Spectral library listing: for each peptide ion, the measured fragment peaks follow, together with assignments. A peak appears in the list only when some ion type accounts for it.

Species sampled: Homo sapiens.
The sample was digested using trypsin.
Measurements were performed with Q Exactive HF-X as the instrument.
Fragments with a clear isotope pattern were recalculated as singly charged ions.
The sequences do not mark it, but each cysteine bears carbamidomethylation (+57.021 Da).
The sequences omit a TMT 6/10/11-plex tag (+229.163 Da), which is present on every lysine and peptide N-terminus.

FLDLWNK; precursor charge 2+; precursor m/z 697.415
120.081	369	imm. F
159.092	62	imm. W
230.170	999	tag ion
349.243	98	a1
376.275	281	y1
377.238	201	b1
490.320	238	b2
605.349	522	b3
676.397	109	y3
718.434	126	b4
789.486	150	y4
904.511	130	b5
1017.597	54	y6
1393.820	812	precursor
Estimated probability: 0.99

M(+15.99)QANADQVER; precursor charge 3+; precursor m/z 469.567
101.071	128	imm. Q
102.055	145	imm. E
112.087	103	imm. R-17
158.092	207	y1-17
175.119	999	y1
230.170	910	tag ion
304.161	206	y2
377.205	365	b1
403.227	266	y3
441.266	203	b2-64
505.264	730	b2
512.303	83	b3-64
514.262	186	y4-17
531.288	364	y4
576.301	104	b3
646.315	222	y5
690.344	91	b4
717.353	172	y6
831.396	116	y7
Estimated probability: 0.99